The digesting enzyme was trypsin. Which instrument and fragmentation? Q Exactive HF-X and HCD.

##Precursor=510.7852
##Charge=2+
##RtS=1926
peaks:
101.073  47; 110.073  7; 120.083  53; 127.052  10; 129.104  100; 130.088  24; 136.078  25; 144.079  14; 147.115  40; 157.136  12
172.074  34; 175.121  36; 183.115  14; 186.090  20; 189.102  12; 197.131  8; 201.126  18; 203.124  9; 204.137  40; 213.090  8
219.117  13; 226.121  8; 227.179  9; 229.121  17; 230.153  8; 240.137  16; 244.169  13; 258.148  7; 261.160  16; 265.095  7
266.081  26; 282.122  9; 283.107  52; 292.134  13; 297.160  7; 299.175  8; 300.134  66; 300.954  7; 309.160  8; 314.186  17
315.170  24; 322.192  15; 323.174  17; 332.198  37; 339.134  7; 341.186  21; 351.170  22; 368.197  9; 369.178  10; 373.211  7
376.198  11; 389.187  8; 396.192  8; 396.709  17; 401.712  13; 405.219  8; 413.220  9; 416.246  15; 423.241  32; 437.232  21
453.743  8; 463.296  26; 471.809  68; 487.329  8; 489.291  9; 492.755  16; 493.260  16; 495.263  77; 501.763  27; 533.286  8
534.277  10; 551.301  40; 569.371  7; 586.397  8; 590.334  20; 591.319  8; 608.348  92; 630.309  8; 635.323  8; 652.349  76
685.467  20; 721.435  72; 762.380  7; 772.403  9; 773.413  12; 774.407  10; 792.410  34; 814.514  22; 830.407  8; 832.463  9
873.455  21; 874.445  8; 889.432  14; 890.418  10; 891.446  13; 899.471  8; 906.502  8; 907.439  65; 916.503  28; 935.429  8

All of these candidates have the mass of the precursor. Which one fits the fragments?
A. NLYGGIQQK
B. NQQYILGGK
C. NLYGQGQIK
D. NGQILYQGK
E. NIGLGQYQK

Candidate D: NGQILYQGK.

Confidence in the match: very strong
Peak assignments: y1-H2O (129.104) | y5 (608.348) | y4 (495.263) | y6 (721.435) | b3 (300.134) | b3-NH3 (283.107) | imm(Q) (101.073) | y2 (204.137) | y1 (147.115) | y3 (332.198) | b2 (172.074) | imm(Y) (136.078) | y1-NH3 (130.088) | y3-NH3 (315.170) | y3-H2O (314.186) | a2 (144.079) | b4 (413.220) | b3-H2O (282.122) | y7-NH3 (832.463) | y5-NH3 (591.319) | b4-NH3 (396.192) | int(LYQ) (405.219) | int(GQI) (299.175)